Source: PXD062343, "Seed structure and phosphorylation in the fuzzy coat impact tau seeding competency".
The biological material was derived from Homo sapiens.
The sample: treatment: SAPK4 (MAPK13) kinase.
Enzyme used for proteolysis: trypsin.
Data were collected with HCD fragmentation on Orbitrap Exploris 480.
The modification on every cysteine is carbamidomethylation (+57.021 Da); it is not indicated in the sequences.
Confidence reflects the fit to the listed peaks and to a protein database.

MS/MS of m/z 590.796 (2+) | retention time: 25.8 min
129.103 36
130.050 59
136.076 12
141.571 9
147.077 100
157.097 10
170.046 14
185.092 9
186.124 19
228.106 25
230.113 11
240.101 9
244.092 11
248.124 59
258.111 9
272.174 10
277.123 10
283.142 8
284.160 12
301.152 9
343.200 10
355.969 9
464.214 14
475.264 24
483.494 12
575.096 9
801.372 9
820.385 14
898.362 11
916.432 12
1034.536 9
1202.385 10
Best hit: GKDYLDQLTQ
Estimated confidence: almost certain
Elemental formula: C51H81N13O19
Theoretical neutral mass: 1179.5772 Da
From protein: Mitogen-activated protein kinase 13 (MAPK13, O15264)
Position in protein: 225-234
Organism: Homo sapiens
Precursor neutral mass: 1179.577 Da
Specificity: one end was not made by the enzyme
Order not shown by the fragments: G1-K2, L5-Q7
Matched peaks: 130.050 (y1-NH3), 136.076 (imm(Y)), 147.077 (y1), 186.124 (b2), 230.113 (y2-H2O), 244.092 (int. DQ), 248.124 (y2), 283.142 (b3-H2O), 301.152 (b3), 343.200 (y3-H2O), 464.214 (b4), 820.385 (b7)